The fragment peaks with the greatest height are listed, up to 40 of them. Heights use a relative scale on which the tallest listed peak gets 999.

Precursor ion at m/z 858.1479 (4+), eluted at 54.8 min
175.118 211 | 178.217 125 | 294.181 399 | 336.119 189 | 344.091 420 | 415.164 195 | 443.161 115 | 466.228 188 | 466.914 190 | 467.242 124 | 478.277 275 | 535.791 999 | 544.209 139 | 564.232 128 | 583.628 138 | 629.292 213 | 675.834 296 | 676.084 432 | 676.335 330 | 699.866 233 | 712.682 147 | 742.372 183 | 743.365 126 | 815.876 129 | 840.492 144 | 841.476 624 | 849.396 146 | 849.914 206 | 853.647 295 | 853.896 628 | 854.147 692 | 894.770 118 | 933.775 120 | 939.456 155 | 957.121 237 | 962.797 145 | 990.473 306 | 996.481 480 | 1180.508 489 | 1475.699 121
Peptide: C[+39.9949]EAVTADSRPHSPQYPHDGRDDREVWPLR
Estimated confidence: uncertain
Not ruled out: nothing close
Observed mass: 3428.562 Da
Fragment assignments:
175.118: y1
478.277: y7^2
535.791: y8^2
699.866: y11^2
466.914: y11^3
712.682: y17^3
962.797: y24^3
996.481: y25^3
344.091: b3
443.161: b4
544.209: b5
1180.508: b21^2
415.164: a4
853.647: precursor-H2O^4
853.896: precursor-NH3^4
854.147: precursor-NH3^4 13C

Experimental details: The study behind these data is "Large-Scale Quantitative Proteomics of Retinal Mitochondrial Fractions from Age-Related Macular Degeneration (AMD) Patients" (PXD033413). Organism: Homo sapiens. Conditions of this sample: material: retinal pigment epithelium, organelle-enriched fraction; clinical group: no AMD (Minnesota Grading System stage 1). The proteins underwent trypsin digestion. The instrument used was Orbitrap Fusion Lumos.